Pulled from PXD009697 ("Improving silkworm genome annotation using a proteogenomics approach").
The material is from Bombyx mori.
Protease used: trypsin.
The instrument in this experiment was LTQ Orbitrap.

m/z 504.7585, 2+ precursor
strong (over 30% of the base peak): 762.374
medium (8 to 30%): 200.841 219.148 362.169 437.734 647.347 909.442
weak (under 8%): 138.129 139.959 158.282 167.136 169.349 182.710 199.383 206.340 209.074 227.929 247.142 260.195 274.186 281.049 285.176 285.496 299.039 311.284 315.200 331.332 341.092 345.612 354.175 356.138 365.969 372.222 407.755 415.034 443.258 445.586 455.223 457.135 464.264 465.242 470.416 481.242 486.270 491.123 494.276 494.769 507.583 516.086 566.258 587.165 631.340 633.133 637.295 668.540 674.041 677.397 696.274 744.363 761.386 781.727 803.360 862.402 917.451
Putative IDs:
#1 VFN[Deamidated]FGAGPAK [99%]
Mods: deamidation on N3; Monoisotopic mass: 1007.5076 Da; Precursor error: -5.1 ppm; Cleavages seen: 7 of 9; Protein match: Phosphoserine aminotransferase (692964, Q2F5M8); Location: 4-13
Ions assigned: 315.200 -> y3, 372.222 -> y4, 443.258 -> y5, 647.347 -> y7, 762.374 -> y8, 909.442 -> y9, 455.223 -> y9^2, 247.142 -> b2, 362.169 -> b3, 566.258 -> b5, 637.295 -> b6, 862.402 -> b9, 219.148 -> a2